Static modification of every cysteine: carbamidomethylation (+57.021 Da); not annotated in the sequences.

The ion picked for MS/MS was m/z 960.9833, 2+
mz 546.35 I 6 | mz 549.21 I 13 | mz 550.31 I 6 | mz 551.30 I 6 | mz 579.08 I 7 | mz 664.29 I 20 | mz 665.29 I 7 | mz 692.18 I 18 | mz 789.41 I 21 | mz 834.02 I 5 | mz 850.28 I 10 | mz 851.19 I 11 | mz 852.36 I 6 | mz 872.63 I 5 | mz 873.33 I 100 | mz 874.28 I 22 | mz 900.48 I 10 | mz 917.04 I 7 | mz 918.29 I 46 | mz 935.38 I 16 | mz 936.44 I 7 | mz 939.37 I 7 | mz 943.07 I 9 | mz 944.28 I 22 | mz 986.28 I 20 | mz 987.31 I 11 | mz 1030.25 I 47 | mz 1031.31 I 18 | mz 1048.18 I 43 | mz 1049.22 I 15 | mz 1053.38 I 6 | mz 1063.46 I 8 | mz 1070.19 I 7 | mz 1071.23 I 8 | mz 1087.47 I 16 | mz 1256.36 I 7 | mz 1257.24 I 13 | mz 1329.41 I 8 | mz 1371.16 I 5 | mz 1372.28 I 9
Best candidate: DSYLILETLPTEYDSR(+6)
Reliability: 75%
Other possibilities: other (confidence 25%)
Annotated peaks:
| m/z | ion |
|---|---|
| 873.33 | y7 |
| 1030.25 | b9-18 |
| 1048.18 | b9 |
| 874.28 | y7 M+1 |
| 986.28 | y8 |
| 1031.31 | b9-18 M+1 |
| 935.38 | b8 |
| 1087.47 | y9 |
| 1049.22 | b9 M+1 |
| 987.31 | y8 M+1 |
| 1329.41 | y11 |
| 936.44 | b8 M+1 |
| 546.35 | y4 |

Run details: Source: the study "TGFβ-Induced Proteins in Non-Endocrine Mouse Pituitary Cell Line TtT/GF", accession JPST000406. The sample was obtained from Mus musculus. The study asks which proteins are induced by TGFβ in the mouse pituitary cell line TtT/GF, which has folliculostellate and pericyte-like properties. SILAC was used: vehicle-treated cells in light medium were mixed with heavy-labelled cells treated with TGFβ or with the TGFβ receptor I inhibitor SB431542, in three experiments, with fractionated samples measured twice. Sample details: strain: TtT/GF; material: cultured cells; silac mix: vehicle (light) and SB431542 TGFβ receptor I inhibitor (heavy); fraction: fraction 1. Digestion of the proteins employed trypsin. The data come from LTQ Orbitrap. Expect fragment mass errors of up to 0.5 m/z.